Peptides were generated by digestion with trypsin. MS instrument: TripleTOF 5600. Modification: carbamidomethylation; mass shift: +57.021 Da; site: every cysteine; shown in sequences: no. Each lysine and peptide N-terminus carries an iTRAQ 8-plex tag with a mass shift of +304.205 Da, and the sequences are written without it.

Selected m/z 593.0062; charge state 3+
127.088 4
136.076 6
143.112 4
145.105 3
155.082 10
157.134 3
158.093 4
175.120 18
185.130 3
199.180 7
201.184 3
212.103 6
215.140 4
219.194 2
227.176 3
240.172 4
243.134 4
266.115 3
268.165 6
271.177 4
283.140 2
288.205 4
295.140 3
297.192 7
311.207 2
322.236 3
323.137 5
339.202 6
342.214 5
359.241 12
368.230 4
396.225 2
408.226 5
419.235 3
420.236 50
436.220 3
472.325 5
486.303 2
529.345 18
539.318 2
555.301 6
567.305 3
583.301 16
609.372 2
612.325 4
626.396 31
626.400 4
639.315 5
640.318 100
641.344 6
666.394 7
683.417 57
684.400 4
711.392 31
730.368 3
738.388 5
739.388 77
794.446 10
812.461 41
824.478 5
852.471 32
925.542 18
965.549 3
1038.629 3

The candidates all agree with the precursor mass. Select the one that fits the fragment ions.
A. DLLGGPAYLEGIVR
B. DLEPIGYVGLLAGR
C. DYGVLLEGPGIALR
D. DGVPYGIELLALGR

Final answer: C, DYGVLLEGPGIALR. Matching b and y ions: 2 for A, 3 for B, 17 for C and 3 for D.

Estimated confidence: very high
Assignments: 127.09 (int(GP-28)); 136.08 (immonium Y); 155.08 (int(GP)); 157.13 (int(IA-28)); 158.09 (y1-17); 175.12 (y1); 185.13 (int(IA)); 199.18 (int(LL-28)); 212.10 (int(GPG)); 215.14 (int(LE-28)); 227.18 (int(LL)); 243.13 (int(LE)); 268.17 (int(PGI)); 271.18 (y2-17); 288.21 (y2); 339.20 (int(PGIA)); 342.21 (y7^2); 359.24 (y3); 420.24 (b1); 472.33 (y4); 529.35 (y5); 555.30 (a2); 583.30 (b2); 609.37 (y6-17); 612.33 (a3); 626.40 (y6); 640.32 (b3); 666.39 (y7-17); 683.42 (y7); 711.39 (a4); 739.39 (b4); 794.45 (y8-18); 812.46 (y8); 824.48 (a5); 852.47 (b5); 925.54 (y9); 965.55 (b6); 1038.63 (y10)